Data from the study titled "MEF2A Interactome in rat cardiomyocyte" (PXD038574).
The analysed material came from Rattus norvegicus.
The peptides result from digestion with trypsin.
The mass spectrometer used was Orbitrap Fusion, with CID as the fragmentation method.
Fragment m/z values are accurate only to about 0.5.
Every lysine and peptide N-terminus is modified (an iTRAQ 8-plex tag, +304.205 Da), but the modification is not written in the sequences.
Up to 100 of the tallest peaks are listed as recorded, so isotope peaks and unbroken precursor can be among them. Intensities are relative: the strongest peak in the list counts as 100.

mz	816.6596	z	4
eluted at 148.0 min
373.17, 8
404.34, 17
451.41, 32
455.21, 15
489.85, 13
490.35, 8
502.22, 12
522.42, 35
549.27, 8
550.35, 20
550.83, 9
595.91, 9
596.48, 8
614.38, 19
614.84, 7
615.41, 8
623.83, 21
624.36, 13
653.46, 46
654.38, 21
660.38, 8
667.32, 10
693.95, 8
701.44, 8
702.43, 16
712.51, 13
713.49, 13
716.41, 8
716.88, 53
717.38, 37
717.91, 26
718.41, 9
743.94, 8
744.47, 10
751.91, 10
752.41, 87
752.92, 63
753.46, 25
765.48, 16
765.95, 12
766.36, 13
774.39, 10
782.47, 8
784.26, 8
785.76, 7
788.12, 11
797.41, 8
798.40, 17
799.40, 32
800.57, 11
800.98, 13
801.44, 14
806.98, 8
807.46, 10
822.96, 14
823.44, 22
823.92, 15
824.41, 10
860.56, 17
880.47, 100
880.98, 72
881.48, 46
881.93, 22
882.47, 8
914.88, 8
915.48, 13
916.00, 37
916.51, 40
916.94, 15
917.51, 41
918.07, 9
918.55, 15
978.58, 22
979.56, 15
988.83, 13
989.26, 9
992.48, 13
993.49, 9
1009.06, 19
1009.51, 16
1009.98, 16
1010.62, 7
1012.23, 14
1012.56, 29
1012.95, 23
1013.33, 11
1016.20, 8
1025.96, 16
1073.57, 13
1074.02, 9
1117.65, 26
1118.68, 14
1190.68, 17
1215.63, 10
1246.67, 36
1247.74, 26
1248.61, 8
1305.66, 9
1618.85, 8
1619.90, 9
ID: VWGNVGTVEWADPIEDPDPEVMAK at M+1, 60%; alternatively VWGN(+0.98)VGTVEWADPIEDPDPEVMAK, 15%; alternatively other, 25%
The 1 Da shift has two readings: isotope or deamidation.
Peak labels, taking the likeliest candidate:
- y1 +K, 451.41
- y2 +A, 522.42
- y3 +M, 653.46
- y4 +V, 752.41
- y5 +E, 881.48
- y6 +P, 978.58
- y6^2+, 489.85
- y8 +PD, 1190.68
- y8^2+, 595.91
- y9 +D, 1305.66
- y11^2+ +IE, 774.39
- y12^2+ +P, 822.96
- y13^2+ +D, 880.47
- y14^2+ +A, 916.00
- y15^2+ +W, 1009.06
- y16^2+ +E, 1073.57
- b1 +V, 404.34
- b5, 860.56
- b6 +G, 917.51
- b8 +TV, 1117.65
- b9 +E, 1246.67
- b10^2+ +W, 716.88
- b12 +AD, 1618.85
- b14^2+ +PI, 914.88
- b12-H2O^2+, 800.98
- y3 isotope, 654.38
- b8 isotope, 1118.68
- b9 isotope, 1247.74
- b12 isotope, 1619.90